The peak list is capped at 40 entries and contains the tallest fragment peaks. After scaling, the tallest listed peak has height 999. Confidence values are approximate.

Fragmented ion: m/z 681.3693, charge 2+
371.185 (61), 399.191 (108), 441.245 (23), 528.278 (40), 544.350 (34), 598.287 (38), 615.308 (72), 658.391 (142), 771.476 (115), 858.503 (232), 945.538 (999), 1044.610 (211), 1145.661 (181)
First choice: SETVSSLNNVLAK (0.99)
Modified residues: none; Formula: C57H100N16O22; Calculated mass: 1360.7198 Da; Backbone bonds with an ion: 7 of 12; Order not shown by the fragments: S1-E2, N9-K13
Annotation:
| m/z | ion |
|---|---|
| 544.350 | y5 |
| 658.391 | y6 |
| 771.476 | y7 |
| 858.503 | y8 |
| 945.538 | y9 |
| 1044.610 | y10 |
| 1145.661 | y11 |
| 399.191 | b4-H2O |
| 441.245 | int. LNNV |

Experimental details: The origin of the sample is Arabidopsis thaliana. Sample details: strain: Col-0; time: 2.5 weeks growth; medium: soil, 16 hour photoperiod. Peptides were generated by digestion with trypsin. Instrument | Q Exactive.